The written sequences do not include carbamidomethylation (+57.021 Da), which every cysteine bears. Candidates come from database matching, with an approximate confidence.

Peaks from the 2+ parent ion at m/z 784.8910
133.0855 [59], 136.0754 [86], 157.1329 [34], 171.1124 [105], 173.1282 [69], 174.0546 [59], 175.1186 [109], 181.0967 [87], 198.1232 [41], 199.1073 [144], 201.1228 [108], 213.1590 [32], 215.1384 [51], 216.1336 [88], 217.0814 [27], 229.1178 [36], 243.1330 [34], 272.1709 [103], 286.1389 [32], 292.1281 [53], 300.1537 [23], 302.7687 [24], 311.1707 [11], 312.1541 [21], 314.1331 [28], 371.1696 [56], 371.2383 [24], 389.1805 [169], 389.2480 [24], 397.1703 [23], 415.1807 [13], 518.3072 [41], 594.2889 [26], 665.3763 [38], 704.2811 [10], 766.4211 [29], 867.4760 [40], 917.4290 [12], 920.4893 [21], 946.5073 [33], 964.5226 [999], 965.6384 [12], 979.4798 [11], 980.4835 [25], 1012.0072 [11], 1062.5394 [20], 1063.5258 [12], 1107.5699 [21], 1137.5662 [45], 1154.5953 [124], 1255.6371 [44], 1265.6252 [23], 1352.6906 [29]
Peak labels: 175.1186 = y1; 272.1709 = y2; 371.2383 = y3; 518.3072 = y4; 665.3763 = y5; 766.4211 = y6; 867.4760 = y7; 964.5226 = y8; 1154.5953 = y9; 1255.6371 = y10; 1352.6906 = y11; 217.0814 = b2; 314.1331 = b3; 415.1807 = b4; 946.5073 = y8-18; 1137.5662 = y9-17; 397.1703 = b4-18; 286.1389 = a3; 171.1124 = int(PT-28); 181.0967 = int(PT-18); 199.1073 = int(PT); 292.1281 = int(TW[Trp->Kynurenin]); 300.1537 = int(PTT); 371.1696 = int(PTW[Trp->Kynurenin]-18); 389.1805 = int(PTW[Trp->Kynurenin]); 594.2889 = int(PTTFF)
Shortlist:
  TDPTW[Trp->Kynurenin]PTTFFVPR [probable]
Modifications: oxidation to kynurenine on W5
Elemental formula: C74H105N17O21
Calculated monoisotopic mass: 1567.7671 Da
Precursor error: +0.2 ppm
Intensity explained: 72%
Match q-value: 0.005
Order not shown by the fragments: T1-D2

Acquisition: Conditions of this sample: organism: Homo sapiens (ancient); material: dental calculus; extract: demineralized, SP3 protein extraction. Protein digestion was performed with trypsin. Measured on Q Exactive.